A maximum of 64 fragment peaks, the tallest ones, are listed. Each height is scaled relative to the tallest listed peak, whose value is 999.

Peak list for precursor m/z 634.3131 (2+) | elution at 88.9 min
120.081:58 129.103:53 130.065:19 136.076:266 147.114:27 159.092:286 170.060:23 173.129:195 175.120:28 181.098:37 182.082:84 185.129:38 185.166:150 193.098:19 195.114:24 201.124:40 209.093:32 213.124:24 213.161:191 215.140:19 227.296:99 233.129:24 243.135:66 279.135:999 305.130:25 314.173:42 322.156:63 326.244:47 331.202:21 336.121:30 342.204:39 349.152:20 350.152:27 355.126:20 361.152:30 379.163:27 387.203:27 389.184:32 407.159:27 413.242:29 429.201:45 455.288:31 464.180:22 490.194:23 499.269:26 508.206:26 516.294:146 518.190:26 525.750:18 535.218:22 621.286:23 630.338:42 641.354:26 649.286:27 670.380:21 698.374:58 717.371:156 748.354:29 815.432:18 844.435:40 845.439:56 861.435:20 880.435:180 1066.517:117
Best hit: IVLEADGYQPY
Est. probability: 99%
PTMs: none
Molecular formula: C59H86N12O19
Error: -1.2 ppm
Explained intensity: 50%
Backbone bonds with an ion: 8 of 10
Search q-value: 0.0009
Measured neutral mass: 1266.612 Da
Peptide ends: one end was not made by the enzyme
Order not shown by the fragments: I1-V2, A5-D6
Ions assigned: 182.082 is y1; 279.135 is y2; 213.161 is b2; 326.244 is b3; 455.288 is b4; 641.354 is b6; 698.374 is b7; 861.435 is b8; 389.184 is y3-18; 185.166 is a2; 670.380 is a7; 215.140 is int(LE-28); 243.135 is int(LE); 314.173 is int(LEA); 336.121 is int(DGY); 342.204 is int(VLE); 349.152 is int(GYQ); 407.159 is int(ADGY); 413.242 is int(VLEA); 429.201 is int(LEAD); 464.180 is int(DGYQ); 136.076 is Imm-Y

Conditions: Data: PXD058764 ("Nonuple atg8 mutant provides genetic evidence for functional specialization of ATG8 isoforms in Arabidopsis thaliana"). The sample originates from Arabidopsis thaliana. Conditions of this sample: strain: Col-0; material: seedlings, 7-day-old; extract: streptavidin pull-down of biotinylated proteins, on-bead trypsin digest. Enzyme used for proteolysis: trypsin. The mass spectrometer used was Orbitrap Exploris 480, with HCD as the fragmentation method.